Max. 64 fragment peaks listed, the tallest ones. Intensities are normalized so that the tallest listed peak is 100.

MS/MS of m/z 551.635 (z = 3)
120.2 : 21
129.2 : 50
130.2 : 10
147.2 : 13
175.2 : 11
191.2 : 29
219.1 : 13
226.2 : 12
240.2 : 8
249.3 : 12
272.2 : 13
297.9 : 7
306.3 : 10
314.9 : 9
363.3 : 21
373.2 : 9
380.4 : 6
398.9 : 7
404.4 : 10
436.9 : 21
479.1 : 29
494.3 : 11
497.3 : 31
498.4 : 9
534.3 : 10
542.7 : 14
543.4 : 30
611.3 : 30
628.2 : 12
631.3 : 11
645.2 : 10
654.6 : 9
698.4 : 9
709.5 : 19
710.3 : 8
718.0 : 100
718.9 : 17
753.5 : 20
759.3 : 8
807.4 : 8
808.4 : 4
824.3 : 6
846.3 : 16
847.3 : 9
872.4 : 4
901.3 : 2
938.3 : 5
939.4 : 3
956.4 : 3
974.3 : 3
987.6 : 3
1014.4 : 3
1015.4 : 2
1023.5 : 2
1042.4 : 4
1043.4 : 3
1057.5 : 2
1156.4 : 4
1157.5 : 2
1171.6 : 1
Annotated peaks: y1 175.2, y2 272.2, y4 497.3, y4^2+ 249.3, y5 611.3, y5^2+ 306.3, y7 807.4, y7^2+ 404.4, y13^2+ 718.0, y13^3+ 479.1, y14^2+ 753.5, b2 219.1, b8 846.3, a2 191.2, immonium F 120.2, y4 13C 498.4, y7 13C 808.4, b8 13C 847.3
Candidate peptides:
* FAPSRGTEPVNPKPR (secure)
Intensity explained: 49%
Order not fixed by the main ion series: P3-E8, P9-V10, P12-K13

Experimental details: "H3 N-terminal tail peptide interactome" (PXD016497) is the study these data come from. The sample was obtained from Xenopus laevis. Protease for the digest: trypsin. Note that the data were acquired on Orbitrap Fusion with HCD fragmentation. Fragment masses are of low resolution, good to about 0.5 m/z.